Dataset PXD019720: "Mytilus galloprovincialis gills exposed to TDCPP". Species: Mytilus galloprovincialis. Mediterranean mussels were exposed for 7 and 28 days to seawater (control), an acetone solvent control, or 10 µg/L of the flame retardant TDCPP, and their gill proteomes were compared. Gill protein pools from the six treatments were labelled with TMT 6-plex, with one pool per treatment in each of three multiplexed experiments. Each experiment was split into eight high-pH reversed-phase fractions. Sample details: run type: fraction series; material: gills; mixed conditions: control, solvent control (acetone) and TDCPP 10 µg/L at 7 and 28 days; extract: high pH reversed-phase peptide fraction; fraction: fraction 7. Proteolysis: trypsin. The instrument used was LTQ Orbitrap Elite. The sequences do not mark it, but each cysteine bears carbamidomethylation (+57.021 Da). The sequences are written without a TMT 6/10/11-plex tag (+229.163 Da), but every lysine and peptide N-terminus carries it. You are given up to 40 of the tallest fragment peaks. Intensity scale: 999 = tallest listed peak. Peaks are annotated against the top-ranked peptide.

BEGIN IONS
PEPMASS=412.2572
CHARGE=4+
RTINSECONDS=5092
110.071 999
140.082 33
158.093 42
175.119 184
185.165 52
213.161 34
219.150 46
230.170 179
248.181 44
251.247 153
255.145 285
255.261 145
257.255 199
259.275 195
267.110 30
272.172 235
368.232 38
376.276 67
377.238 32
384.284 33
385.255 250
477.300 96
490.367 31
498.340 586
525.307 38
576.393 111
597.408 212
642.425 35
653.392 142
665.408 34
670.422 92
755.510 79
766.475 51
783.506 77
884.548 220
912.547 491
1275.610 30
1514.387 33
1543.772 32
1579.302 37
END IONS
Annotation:
175.119 y1 +R
272.172 y2 +P
385.255 y3 +I
498.340 y4 +I
597.408 y5 +V
670.422 b4
783.506 b5 +I
912.547 b6 +E
525.307 b7(2+) +H
158.093 y1-NH3
255.145 y2-NH3
368.232 y3-NH3
653.392 b4-NH3
766.475 b5-NH3
642.425 a4
755.510 a5
884.548 a6
185.165 int. VI-CO
213.161 int. VI
267.110 int. EH
110.071 H immonium
230.170 intact tag
Best hit: RVNAIEHVIIPR
Confidence in the match: 99%
PTMs: only the fixed ones | Calculated mass: 1644.9990 Da | Precursor mass error: +0.4 ppm | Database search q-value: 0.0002 | Protein match: V-type H+-transporting ATPase subunit D (MGAL_10B004652, A0A8B6DJN4) | Position in protein: 168-179 | Species: Mytilus galloprovincialis | Measured neutral mass: 1645.000 Da